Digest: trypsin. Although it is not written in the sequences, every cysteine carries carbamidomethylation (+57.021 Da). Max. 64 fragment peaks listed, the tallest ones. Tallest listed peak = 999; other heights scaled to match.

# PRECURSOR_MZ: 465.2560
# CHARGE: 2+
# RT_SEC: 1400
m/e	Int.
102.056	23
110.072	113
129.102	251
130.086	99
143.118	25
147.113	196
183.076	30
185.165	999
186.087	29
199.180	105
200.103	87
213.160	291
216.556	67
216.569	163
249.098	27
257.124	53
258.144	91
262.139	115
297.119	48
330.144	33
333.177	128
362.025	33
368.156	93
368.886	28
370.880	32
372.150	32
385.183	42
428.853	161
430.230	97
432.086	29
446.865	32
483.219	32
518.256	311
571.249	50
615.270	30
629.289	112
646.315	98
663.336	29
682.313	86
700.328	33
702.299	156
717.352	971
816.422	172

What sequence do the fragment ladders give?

Precursor at m/z 465.2560 and 2+, hence neutral mass 928.497 Da.

The y series is read from the C-terminus and starts from water plus a proton (19.018):
y1 147.113: +128.095 = K
y2 262.139: +115.026 = D
y3 333.177: +71.038 = A
y5 518.256: +185.079 = possibly A + N, or G + Q
y6 646.315: +128.059 = Q
y7 717.352: +71.037 = A
y8 816.422: +99.070 = V
From the final y ion to the full peptide (MH+): 113.08 = L/I

Sequence with mass gaps: LVAQ(185.079 Da)ADK. Read L as L or I.

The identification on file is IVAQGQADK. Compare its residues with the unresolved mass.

GQ accounts for the 185.079 gap (calc. 185.080).
Total: 928.498 Da calculated, 928.497 Da from the precursor.

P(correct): 0.99
Peak annotations: 185.165 (a2), 717.352 (y7), 518.256 (y5), 213.160 (b2), 129.102 (y1-H2O), 147.113 (y1), 816.422 (y8), 333.177 (y3), 262.139 (y2), 629.289 (y6-NH3), 130.086 (y1-NH3), 646.315 (y6), 200.103 (internal AQ), 257.124 (internal AQG), 385.183 (internal AQGQ), 700.328 (y7-NH3), 372.150 (internal GQAD), 186.087 (internal QG)